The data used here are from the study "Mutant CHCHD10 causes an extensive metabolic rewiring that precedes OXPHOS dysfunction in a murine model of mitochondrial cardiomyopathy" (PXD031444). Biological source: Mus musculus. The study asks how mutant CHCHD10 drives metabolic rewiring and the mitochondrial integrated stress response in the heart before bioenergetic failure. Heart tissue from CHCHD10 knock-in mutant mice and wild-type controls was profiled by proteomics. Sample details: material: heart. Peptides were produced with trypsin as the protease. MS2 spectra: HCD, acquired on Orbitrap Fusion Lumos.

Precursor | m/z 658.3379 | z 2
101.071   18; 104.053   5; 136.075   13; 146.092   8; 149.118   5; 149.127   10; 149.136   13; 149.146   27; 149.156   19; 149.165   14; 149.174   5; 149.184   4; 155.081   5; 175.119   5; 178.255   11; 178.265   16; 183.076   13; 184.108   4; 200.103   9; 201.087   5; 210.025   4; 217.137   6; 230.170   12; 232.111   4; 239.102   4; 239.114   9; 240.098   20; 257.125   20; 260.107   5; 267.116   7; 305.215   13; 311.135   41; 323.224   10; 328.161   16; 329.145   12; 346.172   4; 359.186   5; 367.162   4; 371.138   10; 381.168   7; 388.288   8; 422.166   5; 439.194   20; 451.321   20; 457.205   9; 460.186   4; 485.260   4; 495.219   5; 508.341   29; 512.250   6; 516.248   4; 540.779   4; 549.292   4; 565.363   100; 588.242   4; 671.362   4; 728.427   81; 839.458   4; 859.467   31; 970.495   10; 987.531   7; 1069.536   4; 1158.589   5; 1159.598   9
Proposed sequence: EAQQMYGGK(+304.21)
Probability: 99%
Modified residues: a TMTpro tag on K9 | Monoisotopic mass: 1314.6563 Da | Error: +3.8 ppm | Matched intensity: 60% | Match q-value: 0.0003 | From protein: Prostaglandin E synthase 2 (Ptges2, Q8BWM0) | Location: 216-224 | Neutral mass: 1314.661 Da
Peak assignments:
- y3, 565.363
- y4, 728.427
- b3-H2O, 311.135
- y5, 859.467
- y2, 508.341
- b4-H2O, 439.194
- int(QQ), 257.125
- y1, 451.321
- Q immonium, 101.071
- int(AQQ), 328.161
- Y immonium, 136.075
- b2-H2O, 183.076
- whole tag, 305.215
- b3, 329.145
- y6-NH3, 970.495
- b4, 457.205
- int(AQ), 200.103
- y6, 987.531
- M immonium, 104.053
- int(QM), 260.107
- b2, 201.087
- b5, 588.242
- int(QM-CO), 232.111